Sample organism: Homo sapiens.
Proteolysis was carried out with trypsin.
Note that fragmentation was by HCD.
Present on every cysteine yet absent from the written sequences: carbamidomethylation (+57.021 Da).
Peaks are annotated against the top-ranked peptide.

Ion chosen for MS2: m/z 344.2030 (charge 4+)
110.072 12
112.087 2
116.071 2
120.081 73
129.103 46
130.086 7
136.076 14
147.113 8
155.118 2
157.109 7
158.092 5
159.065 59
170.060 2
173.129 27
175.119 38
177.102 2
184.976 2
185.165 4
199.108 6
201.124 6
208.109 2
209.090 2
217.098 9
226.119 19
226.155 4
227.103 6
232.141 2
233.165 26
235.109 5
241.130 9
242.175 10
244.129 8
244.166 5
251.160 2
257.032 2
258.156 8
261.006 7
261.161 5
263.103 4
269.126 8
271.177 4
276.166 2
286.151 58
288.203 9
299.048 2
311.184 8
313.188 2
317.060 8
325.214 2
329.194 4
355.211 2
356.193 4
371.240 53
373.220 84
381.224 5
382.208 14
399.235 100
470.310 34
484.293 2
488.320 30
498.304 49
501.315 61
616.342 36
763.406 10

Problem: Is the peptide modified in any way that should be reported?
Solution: The answer is no.

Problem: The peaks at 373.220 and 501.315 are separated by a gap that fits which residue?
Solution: The separation is 128.095, consistent with lysine (K) at residue mass 128.095.

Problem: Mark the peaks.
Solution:
175.119,y1 +R
276.166,y2 +T
373.220,y3 +P
501.315,y4 +K
251.160,y4(2+)
616.342,y5 +D
763.406,y6 +F
382.208,y6(2+)
286.151,b2 +RE
399.235,b3 +L
498.304,b4 +V
157.109,y1-H2O
158.092,y1-NH3
355.211,y3-H2O
356.193,y3-NH3
484.293,y4-NH3
269.126,b2-NH3
381.224,b3-H2O
258.156,a2
371.240,a3
470.310,a4
199.108,internal PT
226.155,internal KP
233.165,internal LF-CO
235.109,internal FD-CO
244.129,internal DK
261.161,internal LF
263.103,internal FD
112.087,immonium R-NH3
120.081,immonium F

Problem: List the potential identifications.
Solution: RELVLFDKPTR
How sure: 0.99
Other candidates: -

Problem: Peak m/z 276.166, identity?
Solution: The peak at m/z 276.166 is assigned to y2, which represents the last 2 residues (TR), charge 1+.

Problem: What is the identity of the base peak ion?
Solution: The ion observed at m/z 399.235 is b3. It represents the first 3 residues (REL), charge 1+.